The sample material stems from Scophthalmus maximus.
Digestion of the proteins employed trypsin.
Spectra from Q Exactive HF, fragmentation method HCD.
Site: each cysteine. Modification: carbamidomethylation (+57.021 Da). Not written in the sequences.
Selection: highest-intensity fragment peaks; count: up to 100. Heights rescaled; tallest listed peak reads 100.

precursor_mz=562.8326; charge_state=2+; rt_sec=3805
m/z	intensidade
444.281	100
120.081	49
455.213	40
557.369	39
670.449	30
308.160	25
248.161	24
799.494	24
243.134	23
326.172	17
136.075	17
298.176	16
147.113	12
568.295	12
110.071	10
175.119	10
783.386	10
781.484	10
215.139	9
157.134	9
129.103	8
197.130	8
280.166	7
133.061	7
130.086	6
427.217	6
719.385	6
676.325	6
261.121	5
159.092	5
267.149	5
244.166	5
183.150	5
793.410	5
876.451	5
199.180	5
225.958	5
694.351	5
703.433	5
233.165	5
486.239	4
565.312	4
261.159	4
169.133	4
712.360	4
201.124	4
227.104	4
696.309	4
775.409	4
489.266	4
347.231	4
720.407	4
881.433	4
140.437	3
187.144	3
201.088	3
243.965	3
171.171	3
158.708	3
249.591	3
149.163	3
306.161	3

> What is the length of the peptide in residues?
Peptide length = 10 residues.

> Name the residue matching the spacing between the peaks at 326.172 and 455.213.
The match is glutamate (E): gap 129.041, residue mass 129.043.

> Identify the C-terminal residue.
Lysine, i.e. K.

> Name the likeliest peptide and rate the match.
#1 (-17.03)-QTIELIPVTK	high

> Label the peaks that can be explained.
y4 = 444.281 | b4 = 455.213 | y5 = 557.369 | y6 = 670.449 | b3-H2O = 308.160 | y2 = 248.161 | y7 = 799.494 | int IE = 243.134 | b3 = 326.172 | a3 = 298.176 | y1 = 147.113 | b5 = 568.295 | y7-H2O = 781.484 | int TI = 215.139 | y1-H2O = 129.103 | int PV = 197.130 | y1-NH3 = 130.086 | a4 = 427.217 | int PV-CO = 169.133 | int VT = 201.124 | y3 = 347.231 | int TI-CO = 187.144

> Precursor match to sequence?
A theoretical m/z of 562.8317 puts the error at +1.6 ppm.

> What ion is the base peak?
What appears at m/z 444.281 is y4, namely the last 4 residues (PVTK), charge 1+.

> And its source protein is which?
Dedicator of cytokinesis protein 3-like (F2P81_011470, A0A6A4SVN8), residues 350 to 359; number of other genes with the same peptide: 2.